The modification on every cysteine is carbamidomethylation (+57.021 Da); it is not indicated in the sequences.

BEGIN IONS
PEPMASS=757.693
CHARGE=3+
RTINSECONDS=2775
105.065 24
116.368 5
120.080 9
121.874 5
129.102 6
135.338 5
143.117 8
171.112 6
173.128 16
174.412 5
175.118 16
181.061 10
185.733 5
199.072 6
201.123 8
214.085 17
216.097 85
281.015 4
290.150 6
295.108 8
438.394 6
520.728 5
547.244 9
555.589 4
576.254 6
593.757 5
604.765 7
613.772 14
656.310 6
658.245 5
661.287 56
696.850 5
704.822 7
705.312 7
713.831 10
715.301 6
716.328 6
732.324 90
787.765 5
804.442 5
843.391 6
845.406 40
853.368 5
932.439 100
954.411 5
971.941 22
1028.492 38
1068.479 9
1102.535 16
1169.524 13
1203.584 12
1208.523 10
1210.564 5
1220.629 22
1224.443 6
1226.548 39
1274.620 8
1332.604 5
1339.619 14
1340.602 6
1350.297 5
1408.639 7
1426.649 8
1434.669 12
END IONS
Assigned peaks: internal GI-CO at 143.117; internal GI at 171.112; internal IS-CO at 173.128; y1 at 175.118; b2-NH3 at 199.072; internal IS at 201.123; b2 at 216.097; y2 at 290.150; y4 at 547.244; b10-H2O(2+) at 576.254; b11-H2O(2+) at 604.765; b11(2+) at 613.772; y5 at 661.287; b13-H2O(2+) at 704.822; b13-NH3(2+) at 705.312; b13(2+) at 713.831; y6-NH3 at 715.301; y6 at 732.324; y7 at 845.406; y8 at 932.439; y17(2+) at 971.941; y18(2+) at 1028.492; b9 at 1068.479; y10 at 1102.535; b10 at 1169.524; y11 at 1203.584; b11-H2O at 1208.523; b11 at 1226.548; y12 at 1274.620; b12 at 1339.619; b13-H2O at 1408.639; b13 at 1426.649; y13 at 1434.669
Putative IDs: {"SQLEELHCATGISLANEQDR": "99%"}
Mods: only the fixed ones; Taxon: Homo sapiens; Order not shown by the fragments: S1-Q2, E4-H7, E17-Q18

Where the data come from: The sample was taken from Homo sapiens. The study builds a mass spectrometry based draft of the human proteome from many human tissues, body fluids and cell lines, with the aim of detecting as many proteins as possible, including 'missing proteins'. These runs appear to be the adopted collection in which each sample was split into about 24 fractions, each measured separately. Dissociation method: HCD.